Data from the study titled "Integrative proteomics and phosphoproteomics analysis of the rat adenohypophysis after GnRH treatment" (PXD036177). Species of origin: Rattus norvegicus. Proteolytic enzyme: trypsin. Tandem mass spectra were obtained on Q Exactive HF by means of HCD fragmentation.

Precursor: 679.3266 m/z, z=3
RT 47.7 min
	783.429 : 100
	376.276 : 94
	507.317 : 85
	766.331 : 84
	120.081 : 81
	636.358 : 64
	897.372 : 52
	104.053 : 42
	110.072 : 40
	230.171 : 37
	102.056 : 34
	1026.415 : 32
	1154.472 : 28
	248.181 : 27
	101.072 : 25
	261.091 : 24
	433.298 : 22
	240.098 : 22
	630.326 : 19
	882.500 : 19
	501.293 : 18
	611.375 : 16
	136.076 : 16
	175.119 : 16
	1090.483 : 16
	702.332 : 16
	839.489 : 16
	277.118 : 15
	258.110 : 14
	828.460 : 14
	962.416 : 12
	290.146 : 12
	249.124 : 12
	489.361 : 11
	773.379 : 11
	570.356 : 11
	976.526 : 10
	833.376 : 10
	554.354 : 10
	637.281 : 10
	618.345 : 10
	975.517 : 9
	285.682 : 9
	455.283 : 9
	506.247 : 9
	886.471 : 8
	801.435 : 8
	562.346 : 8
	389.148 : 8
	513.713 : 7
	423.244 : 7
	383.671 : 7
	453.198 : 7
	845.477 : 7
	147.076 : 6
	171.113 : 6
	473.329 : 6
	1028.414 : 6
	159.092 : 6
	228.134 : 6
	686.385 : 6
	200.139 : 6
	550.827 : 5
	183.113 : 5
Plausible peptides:
1. (tmt)-M(ox)EMEMEQVFEMK(tmt), 95%
Mods: a TMT 6/10/11-plex tag on the N-terminus, oxidation on M1 and a TMT 6/10/11-plex tag on K12; Formula: C81[13C]8H144N16[15N]2O27S4; Error: +1.9 ppm
Explained peaks: [(783.429, "y4"), (376.276, "y1"), (507.317, "y2"), (766.331, "b4"), (120.081, "imm F"), (636.358, "y3"), (897.372, "b5"), (104.053, "imm M"), (230.171, "intact tag"), (102.056, "imm E"), (1026.415, "b6"), (1154.472, "b7"), (101.072, "imm Q"), (261.091, "internal EM"), (240.098, "internal EQ-18"), (882.500, "y5"), (702.332, "b4-64"), (277.118, "internal FE"), (258.110, "internal EQ"), (962.416, "b6-64"), (249.124, "internal FE-28"), (833.376, "b5-64"), (637.281, "b3"), (618.345, "y3-18"), (506.247, "b2"), (389.148, "internal MEQ"), (228.134, "internal QV"), (200.139, "internal QV-28")]